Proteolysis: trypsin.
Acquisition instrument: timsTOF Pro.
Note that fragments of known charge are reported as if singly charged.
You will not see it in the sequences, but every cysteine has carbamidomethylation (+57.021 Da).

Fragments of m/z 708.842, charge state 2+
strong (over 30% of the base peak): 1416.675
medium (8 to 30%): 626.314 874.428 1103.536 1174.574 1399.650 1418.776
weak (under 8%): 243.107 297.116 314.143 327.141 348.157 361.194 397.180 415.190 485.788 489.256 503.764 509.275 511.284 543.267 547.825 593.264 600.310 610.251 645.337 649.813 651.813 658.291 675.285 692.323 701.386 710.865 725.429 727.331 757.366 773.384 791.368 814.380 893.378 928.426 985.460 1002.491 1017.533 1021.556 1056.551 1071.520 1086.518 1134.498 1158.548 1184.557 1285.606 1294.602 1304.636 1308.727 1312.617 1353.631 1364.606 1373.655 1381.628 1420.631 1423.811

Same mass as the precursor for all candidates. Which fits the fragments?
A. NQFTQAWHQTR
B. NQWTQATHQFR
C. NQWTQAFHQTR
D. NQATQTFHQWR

D = NQATQTFHQWR. Matched b and y ions: 3 for A, 4 for B, 4 for C and 14 for D.

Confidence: 0.99
Matched peaks: 243.107: b2, 297.116: b3-NH3, 314.143: b3, 361.194: y2, 397.180: b4-H2O, 415.190: b4, 489.256: y3, 543.267: y8-H2O^2, 626.314: y4, 651.813: y10^2, 773.384: y5, 791.368: b7, 874.428: y6, 928.426: b8, 985.460: y7-NH3, 1002.491: y7, 1086.518: y8-NH3, 1103.536: y8, 1174.574: y9, 1285.606: y10-NH3, 1416.675: precursor